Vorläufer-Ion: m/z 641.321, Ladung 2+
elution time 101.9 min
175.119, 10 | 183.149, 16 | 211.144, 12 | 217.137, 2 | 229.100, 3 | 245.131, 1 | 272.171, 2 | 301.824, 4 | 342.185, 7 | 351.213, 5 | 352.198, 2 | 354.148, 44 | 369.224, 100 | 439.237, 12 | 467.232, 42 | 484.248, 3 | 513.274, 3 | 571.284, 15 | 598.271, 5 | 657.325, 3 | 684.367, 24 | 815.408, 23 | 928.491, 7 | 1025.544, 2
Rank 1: C[Pyro-carbamidomethyl]LPLMLSDPPR
Match confidence: 0.75
Other candidates: n/a
Measured neutral mass: 1280.627 Da
Fragment matches:
175.119, 10 <y1> | 183.149, 16 <internal LP-CO> | 211.144, 12 <internal LP> | 217.137, 2 <internal LM-CO> | 229.100, 3 <a2> | 245.131, 1 <internal LM> | 272.171, 2 <y2> | 301.824, 4 <n/a> | 342.185, 7 <internal PLM> | 351.213, 5 <y3-H2O> | 352.198, 2 <y3-NH3> | 354.148, 44 <b3> | 369.224, 100 <y3> | 439.237, 12 <a4> | 467.232, 42 <b4> | 484.248, 3 <y4> | 513.274, 3 <y9^2+> | 571.284, 15 <y5> | 598.271, 5 <b5> | 657.325, 3 <internal PLMLSD> | 684.367, 24 <y6> | 815.408, 23 <y7> | 928.491, 7 <y8> | 1025.544, 2 <y9>

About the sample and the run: Sample from Sordaria macrospora. Sample conditions: strain: R19027 (wild type); genotype: wild type; genome: PRJNA391581; material: mycelium; time: 7 days; medium: BMM liquid medium; method: trypsin digestion, pH 8. The enzyme used for digestion was trypsin.